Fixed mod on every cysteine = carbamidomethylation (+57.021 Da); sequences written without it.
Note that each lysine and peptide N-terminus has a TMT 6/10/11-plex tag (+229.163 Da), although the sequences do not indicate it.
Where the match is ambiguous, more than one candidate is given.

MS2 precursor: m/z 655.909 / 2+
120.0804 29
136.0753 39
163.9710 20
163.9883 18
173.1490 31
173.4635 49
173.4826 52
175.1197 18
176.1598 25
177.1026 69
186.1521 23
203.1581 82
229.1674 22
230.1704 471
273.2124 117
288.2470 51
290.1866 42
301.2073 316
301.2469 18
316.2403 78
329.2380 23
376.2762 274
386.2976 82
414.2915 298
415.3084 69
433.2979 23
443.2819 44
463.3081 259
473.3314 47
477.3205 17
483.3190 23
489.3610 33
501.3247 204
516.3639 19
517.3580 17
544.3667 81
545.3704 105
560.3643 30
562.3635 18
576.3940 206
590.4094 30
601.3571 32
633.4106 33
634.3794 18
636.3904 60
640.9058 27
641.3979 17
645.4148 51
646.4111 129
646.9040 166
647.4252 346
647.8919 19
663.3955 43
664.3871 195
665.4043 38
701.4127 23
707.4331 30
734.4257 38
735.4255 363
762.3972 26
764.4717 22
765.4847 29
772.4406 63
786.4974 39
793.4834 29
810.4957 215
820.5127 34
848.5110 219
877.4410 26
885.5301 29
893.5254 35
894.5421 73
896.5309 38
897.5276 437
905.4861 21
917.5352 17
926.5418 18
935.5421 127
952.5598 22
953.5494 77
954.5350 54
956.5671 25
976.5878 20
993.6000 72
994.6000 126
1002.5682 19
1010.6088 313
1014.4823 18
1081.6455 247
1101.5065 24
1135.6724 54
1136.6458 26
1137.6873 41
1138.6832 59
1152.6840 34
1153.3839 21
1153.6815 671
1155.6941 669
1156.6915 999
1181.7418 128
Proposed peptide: ALSYALSK
Confidence: 0.99
Molecular formula: C55[13C]8H105N11[15N]2O16; Monoisotopic mass: 1309.8011 Da; Explained intensity: 47%; Observed mass: 1309.803 Da; Residues the ladder does not order: none
Marked peaks:
- 376.2762: y1
- 463.3081: y2
- 576.3940: y3
- 647.4252: y4
- 810.4957: y5
- 897.5276: y6
- 1010.6088: y7
- 301.2073: b1
- 414.2915: b2
- 501.3247: b3
- 664.3871: b4
- 735.4255: b5
- 848.5110: b6
- 935.5421: b7
- 483.3190: b3-H2O
- 917.5352: b7-H2O
- 273.2124: a1
- 386.2976: a2
- 473.3314: a3
- 636.3904: a4
- 707.4331: a5
- 820.5127: a6
- 646.9040: precursor-H2O++
- 136.0753: immonium Y
- 230.1704: intact tag

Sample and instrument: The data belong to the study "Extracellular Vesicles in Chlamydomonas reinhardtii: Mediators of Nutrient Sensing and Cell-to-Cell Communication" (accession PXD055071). Species sampled: Chlamydomonas reinhardtii. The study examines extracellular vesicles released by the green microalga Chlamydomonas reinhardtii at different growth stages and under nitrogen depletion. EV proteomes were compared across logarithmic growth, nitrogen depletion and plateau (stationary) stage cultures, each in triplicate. Proteolysis: trypsin. MS/MS on Orbitrap Fusion, fragmentation by HCD.